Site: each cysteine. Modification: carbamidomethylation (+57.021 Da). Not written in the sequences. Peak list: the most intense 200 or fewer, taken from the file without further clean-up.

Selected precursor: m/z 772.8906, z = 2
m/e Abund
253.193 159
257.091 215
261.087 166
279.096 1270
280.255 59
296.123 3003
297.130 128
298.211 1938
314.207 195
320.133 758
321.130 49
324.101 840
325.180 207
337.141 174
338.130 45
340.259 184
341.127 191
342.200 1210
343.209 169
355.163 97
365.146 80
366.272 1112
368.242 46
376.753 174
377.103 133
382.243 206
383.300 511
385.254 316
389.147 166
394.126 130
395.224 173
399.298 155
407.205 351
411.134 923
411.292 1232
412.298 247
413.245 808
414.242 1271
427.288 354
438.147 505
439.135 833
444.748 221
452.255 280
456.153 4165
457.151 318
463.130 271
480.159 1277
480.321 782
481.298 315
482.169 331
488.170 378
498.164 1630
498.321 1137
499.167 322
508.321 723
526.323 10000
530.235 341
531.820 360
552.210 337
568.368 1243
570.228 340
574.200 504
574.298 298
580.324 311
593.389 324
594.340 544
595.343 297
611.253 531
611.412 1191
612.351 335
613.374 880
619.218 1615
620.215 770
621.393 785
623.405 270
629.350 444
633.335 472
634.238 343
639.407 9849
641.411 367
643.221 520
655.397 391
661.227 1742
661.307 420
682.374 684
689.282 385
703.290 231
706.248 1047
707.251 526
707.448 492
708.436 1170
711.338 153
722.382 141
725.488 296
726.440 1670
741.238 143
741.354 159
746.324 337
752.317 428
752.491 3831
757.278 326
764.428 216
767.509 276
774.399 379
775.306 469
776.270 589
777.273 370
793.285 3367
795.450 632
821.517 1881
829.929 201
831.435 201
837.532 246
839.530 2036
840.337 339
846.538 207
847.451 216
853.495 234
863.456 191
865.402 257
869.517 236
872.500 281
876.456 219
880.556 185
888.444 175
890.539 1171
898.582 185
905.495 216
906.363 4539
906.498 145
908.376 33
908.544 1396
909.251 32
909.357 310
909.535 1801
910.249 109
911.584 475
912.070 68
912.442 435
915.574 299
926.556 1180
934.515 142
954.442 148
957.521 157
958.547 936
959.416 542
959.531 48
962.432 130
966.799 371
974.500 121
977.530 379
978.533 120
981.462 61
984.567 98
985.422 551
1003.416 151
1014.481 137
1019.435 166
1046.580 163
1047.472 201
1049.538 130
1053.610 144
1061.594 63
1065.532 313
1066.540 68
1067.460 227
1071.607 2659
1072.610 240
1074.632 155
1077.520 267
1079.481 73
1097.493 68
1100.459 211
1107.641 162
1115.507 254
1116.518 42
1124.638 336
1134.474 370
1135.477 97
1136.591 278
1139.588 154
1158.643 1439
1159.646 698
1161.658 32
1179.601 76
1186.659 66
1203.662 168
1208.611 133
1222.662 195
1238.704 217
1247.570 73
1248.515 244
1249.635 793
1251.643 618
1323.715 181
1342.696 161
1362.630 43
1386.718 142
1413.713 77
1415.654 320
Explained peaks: y2-NH3 at 279.096; y2 at 296.123; b3 at 298.211; int ILS at 314.207; int YC at 324.101; int IID at 342.200; a4 at 383.300; int SYC at 411.134; b4 at 411.292; b4 M+1 at 412.298; y3 at 456.153; int SSYC at 498.164; int SSYC M+1 at 499.167; b5 at 526.323; a6 at 611.412; y4 at 619.218; b6-H2O at 621.393; b6 at 639.407; y5 at 706.248; y5 M+1 at 707.251; b7 at 752.491; y6 at 793.285; b8-H2O at 821.517; b8 at 839.530; y7 at 906.363; b9-H2O at 908.544; b9 at 926.556; y8 at 1019.435; b10-H2O at 1071.607; b10-H2O M+1 at 1072.610; y9 at 1134.474; y9 M+1 at 1135.477; y10 at 1247.570; b11 at 1249.635
First choice: IAIIDILSSYCYN
Estimated probability: 0.99
Mods: only the fixed ones; Mass error: +4.8 ppm; Explained intensity: 53%; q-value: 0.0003; Protein match: RagB/SusD domain protein (Fjoh_0404, A5FMX2); Residues: 131-143; Species: Flavobacterium johnsoniae; Precursor neutral mass: 1543.767 Da; Peptide ends: one end was not made by the enzyme; Order not fixed by the main ion series: I1-I3, Y12-N13

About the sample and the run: The origin of the sample is Flavobacterium johnsoniae. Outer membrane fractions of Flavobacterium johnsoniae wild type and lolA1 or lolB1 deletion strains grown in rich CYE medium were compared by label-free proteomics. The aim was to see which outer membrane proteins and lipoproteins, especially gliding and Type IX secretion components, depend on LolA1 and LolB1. Membranes pelleted by ultracentrifugation, inner membrane solubilized with N-lauroylsarcosine; FASP trypsin digestion; nanoElute2 60 min gradient, C18 25 cm column; timsTOF Pro PASEF; PEAKS label-free quantification. The sample was digested using trypsin. MS/MS acquired on timsTOF Pro.